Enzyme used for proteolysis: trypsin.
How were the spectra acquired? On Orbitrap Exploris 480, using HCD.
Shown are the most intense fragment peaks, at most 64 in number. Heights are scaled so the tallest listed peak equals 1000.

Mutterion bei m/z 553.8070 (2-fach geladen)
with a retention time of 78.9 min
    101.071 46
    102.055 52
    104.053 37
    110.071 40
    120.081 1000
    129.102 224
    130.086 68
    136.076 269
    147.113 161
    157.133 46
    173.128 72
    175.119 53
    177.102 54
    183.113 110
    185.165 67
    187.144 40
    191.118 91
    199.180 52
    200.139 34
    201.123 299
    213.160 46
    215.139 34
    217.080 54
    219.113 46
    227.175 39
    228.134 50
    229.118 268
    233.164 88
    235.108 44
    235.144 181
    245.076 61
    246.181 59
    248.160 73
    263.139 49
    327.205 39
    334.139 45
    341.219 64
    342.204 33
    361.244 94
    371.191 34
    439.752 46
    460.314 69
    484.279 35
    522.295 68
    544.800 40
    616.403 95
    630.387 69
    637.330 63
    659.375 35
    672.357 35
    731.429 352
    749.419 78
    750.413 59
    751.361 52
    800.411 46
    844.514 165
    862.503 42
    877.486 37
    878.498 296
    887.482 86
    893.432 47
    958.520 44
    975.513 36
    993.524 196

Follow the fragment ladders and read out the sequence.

Precursor (2+) at m/z 553.8070: neutral mass 1105.599 Da.

y series from the C-terminal end, starting value H2O + H+ (19.018):
y1 147.113: +128.095 = K
y2 248.160: +101.047 = T
y3 361.244: +113.084 = L/I
y4 460.314: +99.070 = V
y(n) 616.403: +156.089 = a gap (could be R, or G + V, in either order)
y(n) 731.429: +115.026 = a mass that would fit D
y(n) 878.498: +147.069 = F
y(n) 993.524: +115.026 = D
Intact peptide (MH+) less the final y ion: 113.08 = L/I

Reading, N- to C-terminus: LDF(115.026 Da)(156.089 Da)VLTK (unresolved stretches are given as masses). I and L are not distinguished.

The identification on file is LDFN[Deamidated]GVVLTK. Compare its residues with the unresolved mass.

- N[Deamidated]: calculated 115.027, observed 115.026
- GV: calculated 156.090, observed 156.089
Calculated mass 1105.602 Da; observed 1105.599 Da.

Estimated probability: 0.99
Identified fragments: 120.081 is imm. F | 731.429 is y7 | 201.123 is a2 | 878.498 is y8 | 229.118 is b2 | 129.102 is y1-H2O | 993.524 is y9 | 147.113 is y1 | 616.403 is y6 | 361.244 is y3 | 248.160 is y2 | 460.314 is y4 | 130.086 is y1-NH3 | 185.165 is internal-VL-CO | 213.160 is internal-VL | 439.752 is y8^2 | 544.800 is parent-H2O^2 | 187.144 is internal-LT-CO | 975.513 is y9-H2O | 371.191 is internal-N[Deamidated]GVV | 215.139 is internal-LT